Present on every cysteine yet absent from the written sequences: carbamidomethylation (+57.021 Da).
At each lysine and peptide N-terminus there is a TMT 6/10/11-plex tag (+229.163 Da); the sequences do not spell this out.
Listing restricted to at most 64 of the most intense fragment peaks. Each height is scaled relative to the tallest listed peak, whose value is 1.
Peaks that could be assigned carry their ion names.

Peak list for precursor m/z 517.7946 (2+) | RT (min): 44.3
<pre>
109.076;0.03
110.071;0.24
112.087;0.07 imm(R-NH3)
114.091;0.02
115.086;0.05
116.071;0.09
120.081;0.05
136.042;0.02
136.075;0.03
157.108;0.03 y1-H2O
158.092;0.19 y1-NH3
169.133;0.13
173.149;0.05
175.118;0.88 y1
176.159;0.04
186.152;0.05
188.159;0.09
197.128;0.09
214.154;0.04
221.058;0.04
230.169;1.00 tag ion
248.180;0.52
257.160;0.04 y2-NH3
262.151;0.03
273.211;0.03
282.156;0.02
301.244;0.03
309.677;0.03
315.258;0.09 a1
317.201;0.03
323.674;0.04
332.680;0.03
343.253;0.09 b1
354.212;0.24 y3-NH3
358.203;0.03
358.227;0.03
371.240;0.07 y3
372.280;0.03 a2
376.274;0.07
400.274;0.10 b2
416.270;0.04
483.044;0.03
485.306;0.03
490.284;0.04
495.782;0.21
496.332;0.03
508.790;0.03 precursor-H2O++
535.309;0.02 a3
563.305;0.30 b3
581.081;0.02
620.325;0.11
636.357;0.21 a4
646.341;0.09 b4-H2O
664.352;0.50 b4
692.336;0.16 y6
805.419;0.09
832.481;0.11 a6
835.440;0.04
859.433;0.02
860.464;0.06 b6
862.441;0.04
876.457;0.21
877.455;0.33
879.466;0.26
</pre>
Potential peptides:
#1 LGM(diox)TPVR, probability 0.90
Modifications: dioxidation on M3; Molecular formula: C41[13C]4H80N11[15N]O13S; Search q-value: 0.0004; Observed mass: 1033.575 Da

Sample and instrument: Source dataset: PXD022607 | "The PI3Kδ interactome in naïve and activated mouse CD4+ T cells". The sample is from Mus musculus. Sample conditions: material: CD4+ T cell blasts; extract: streptavidin affinity purification; mixed: p110δ-AviTag vs control pull-down, unstimulated vs TCR-stimulated. Digested with trypsin. MS2 spectra: HCD, acquired on Q Exactive Plus.